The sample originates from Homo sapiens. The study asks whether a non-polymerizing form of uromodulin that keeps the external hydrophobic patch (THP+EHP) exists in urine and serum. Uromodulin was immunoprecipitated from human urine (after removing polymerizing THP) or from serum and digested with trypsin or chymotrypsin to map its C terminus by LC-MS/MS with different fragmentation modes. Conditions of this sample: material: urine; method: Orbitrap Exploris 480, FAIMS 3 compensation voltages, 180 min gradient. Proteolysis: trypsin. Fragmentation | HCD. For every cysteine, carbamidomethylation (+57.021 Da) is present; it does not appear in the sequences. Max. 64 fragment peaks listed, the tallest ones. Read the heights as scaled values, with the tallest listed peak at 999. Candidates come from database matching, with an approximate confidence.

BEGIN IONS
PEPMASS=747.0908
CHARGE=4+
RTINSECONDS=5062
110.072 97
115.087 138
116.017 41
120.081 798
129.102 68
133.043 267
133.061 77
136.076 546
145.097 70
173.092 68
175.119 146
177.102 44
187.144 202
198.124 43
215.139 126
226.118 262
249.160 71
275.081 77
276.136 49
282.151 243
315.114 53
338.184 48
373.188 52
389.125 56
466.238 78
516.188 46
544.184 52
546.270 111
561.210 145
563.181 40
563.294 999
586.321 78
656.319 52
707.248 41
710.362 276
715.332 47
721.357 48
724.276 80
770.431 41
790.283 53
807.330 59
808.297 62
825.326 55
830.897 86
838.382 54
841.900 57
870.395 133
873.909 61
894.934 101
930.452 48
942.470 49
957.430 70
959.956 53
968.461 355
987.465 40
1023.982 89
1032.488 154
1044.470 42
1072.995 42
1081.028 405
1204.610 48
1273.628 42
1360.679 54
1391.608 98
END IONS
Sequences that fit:
#1 ATCNNYTPQFQLRPSYSSCFPQYR | 0.99
Mods: only the fixed ones | Calculated mass: 2984.3334 Da | Precursor error: +0.2 ppm | Intensity explained: 78% | Protein match: Keratinocyte proline-rich protein (KPRP, Q5T749) | Residues: 199-222 | Order not fixed by the main ion series: A1-T2, C3-N5, L12-R13, P14-Y16
Ions assigned: 120.081 = F immonium | 133.043 = C(cam) immonium | 136.076 = Y immonium | 145.097 = a2 | 173.092 = b2 | 175.119 = y1 | 198.124 = int. PQ-CO | 226.118 = int. PQ | 275.081 = int. CN | 276.136 = int. QF | 282.151 = y4^2+ | 315.114 = b3-H2O | 338.184 = y2 | 373.188 = int. PQF | 389.125 = int. CNN | 466.238 = y3 | 544.184 = b5-NH3 | 546.270 = y4-NH3 | 561.210 = b5 | 563.294 = y4 | 707.248 = b6-NH3 | 710.362 = y5 | 724.276 = b6 | 770.431 = int. PQFQLR | 808.297 = b7-NH3 | 825.326 = b7 | 830.897 = y13^2+ | 870.395 = y6 | 894.934 = y14^2+ | 957.430 = y7 | 959.956 = y15-NH3^2+ | 968.461 = y15^2+ | 1023.982 = y16-NH3^2+ | 1032.488 = y16^2+ | 1044.470 = y8 | 1081.028 = y17^2+ | 1391.608 = y11